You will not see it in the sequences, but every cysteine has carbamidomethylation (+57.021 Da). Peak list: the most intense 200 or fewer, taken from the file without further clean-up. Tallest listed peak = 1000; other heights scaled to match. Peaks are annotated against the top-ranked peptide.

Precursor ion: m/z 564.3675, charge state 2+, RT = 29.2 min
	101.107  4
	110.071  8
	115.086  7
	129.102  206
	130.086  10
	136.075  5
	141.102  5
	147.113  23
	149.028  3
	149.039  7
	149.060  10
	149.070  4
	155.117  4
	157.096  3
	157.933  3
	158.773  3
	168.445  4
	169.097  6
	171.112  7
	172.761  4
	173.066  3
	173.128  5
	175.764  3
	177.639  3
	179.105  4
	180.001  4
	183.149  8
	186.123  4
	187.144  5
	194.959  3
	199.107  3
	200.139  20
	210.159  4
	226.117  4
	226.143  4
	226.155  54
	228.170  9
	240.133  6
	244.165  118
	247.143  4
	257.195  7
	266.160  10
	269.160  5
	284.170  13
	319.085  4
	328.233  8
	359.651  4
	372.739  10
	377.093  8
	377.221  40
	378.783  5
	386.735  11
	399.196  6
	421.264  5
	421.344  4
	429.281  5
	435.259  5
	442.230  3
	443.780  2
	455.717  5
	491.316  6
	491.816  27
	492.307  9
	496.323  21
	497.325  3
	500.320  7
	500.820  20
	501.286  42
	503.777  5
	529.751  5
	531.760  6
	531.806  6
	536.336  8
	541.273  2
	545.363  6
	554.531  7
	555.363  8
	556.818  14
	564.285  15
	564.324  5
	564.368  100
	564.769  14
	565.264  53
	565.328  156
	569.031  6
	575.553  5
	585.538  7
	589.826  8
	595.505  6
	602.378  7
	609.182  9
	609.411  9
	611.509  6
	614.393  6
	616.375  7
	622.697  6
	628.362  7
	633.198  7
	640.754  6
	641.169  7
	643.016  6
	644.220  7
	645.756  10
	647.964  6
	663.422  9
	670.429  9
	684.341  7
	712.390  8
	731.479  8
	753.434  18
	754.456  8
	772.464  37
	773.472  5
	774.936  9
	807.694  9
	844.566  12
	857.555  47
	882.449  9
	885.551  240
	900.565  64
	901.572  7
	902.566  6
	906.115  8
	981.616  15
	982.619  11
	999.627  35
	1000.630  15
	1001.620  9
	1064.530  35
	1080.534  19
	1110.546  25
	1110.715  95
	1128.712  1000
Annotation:
147.11	y1 +K
284.17	y2 +H
496.32	y4 +VI
609.41	y5 +L
900.57	y7 +YK
999.63	y8 +V
500.32	y8^2+
228.17	b2 +KV
731.48	b6
844.57	b7 +I
981.62	b8 +H
491.32	b8^2+
129.10	y1-H2O
130.09	y1-NH3
266.16	y2-H2O
491.82	y8-NH3^2+
210.16	b2-H2O
614.39	b5-H2O
101.11	a1
555.36	parent-H2O^2+
564.37	parent^2+
110.07	imm H
136.08	imm Y
497.33	y4 13C
901.57	y7 13C
982.62	b8 13C
1000.63	y8 13C
ID: KVYKLVIHK
Estimated confidence: 90%
Precursor error: -2.0 ppm
Share of listed intensity explained: 20%
Bond coverage: 7 of 8
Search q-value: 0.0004
Organism: Homo sapiens
Observed mass: 1126.720 Da
Order not shown by the fragments: Y3-K4

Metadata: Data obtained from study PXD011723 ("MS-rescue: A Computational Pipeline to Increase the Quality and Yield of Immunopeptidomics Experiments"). The sample is from Homo sapiens. The peptides went into the measurement without being digested by a protease. What were the spectra measured on? Orbitrap Fusion Lumos.